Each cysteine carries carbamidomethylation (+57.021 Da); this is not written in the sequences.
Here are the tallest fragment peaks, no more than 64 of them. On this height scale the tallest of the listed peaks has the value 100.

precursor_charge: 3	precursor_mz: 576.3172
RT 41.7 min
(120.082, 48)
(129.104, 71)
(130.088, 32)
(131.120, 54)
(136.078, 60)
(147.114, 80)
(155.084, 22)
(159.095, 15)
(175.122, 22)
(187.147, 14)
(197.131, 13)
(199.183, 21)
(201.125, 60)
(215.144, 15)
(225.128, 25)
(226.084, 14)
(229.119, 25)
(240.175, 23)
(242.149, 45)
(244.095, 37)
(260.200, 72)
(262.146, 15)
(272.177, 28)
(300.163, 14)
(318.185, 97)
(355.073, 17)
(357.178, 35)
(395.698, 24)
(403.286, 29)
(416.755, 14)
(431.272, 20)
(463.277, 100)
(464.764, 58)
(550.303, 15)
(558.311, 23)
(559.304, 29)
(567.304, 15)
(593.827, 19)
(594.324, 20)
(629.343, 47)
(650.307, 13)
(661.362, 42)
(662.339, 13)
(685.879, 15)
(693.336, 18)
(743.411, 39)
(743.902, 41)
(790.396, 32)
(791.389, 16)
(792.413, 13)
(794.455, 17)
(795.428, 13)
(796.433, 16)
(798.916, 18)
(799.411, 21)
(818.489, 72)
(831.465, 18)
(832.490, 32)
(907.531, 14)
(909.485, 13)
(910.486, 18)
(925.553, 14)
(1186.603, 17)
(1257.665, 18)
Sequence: LQDIASGSHPFSQVLK (near certain, 99%)
Mods: none
Elemental formula: C77H123N21O24
Monoisotopic mass: 1725.9050 Da
Mass error: +14.3 ppm
Source protein: NADH-ubiquinone oxidoreductase 75 kDa subunit, mitochondrial (NDUFS1, P28331)
Protein positions: 452-467
Observed mass: 1725.930 Da
Peptide ends: one end was not made by the enzyme
Annotation:
120.082: imm F
129.104: y1-H2O
130.088: y1-NH3
147.114: y1
225.128: b2-NH3
242.149: b2
260.200: y2
357.178: b3
550.303: y10++
593.827: y11++
594.324: y11++ 13C
629.343: y12++
685.879: y13++
798.916: y15-NH3++
799.411: y15-NH3++ 13C
818.489: y7
1186.603: y11
1257.665: y12

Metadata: Sample species: Homo sapiens. The sample: strain: HK-2; material: cells. Protease used: trypsin. The measurements used Q Exactive as the mass spectrometer and HCD for fragmentation.